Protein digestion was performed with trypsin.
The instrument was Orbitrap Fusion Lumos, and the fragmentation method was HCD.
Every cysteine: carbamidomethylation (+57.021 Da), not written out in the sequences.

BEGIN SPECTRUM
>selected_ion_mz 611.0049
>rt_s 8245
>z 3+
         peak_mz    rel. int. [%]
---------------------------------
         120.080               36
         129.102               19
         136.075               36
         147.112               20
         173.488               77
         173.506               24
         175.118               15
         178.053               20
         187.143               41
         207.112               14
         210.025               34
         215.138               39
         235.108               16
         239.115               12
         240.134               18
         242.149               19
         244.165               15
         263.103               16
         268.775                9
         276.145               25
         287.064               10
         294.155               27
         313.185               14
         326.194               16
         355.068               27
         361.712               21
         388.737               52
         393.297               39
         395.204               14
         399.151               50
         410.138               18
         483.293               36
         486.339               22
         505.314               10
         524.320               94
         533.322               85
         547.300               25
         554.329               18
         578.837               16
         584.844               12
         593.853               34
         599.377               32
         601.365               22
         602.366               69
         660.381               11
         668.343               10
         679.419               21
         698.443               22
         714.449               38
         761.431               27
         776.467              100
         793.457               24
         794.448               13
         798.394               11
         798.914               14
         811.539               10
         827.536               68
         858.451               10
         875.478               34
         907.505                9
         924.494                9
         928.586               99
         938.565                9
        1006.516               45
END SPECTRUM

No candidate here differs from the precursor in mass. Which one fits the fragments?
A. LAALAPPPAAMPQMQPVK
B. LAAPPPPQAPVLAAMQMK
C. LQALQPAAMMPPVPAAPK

Candidate C, LQALQPAAMMPPVPAAPK. Matched ions (b and y): 1 for A, 1 for B and 12 for C.

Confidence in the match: 0.99
Peak annotations: y1-18 129.10, y1 147.11, b2 242.15, y2 244.17, b3 313.19, y8^2+ 388.74, y5 483.29, b5 554.33, y7 679.42, y8 776.47, b8 793.46, y9 907.51, b9 924.49
Probable co-eluting peptide: TLMNTIMQLR [z=2] - y1 175.12, b2 215.14, y4 547.30, y5 660.38, y6 761.43, y7 875.48, y8 1006.52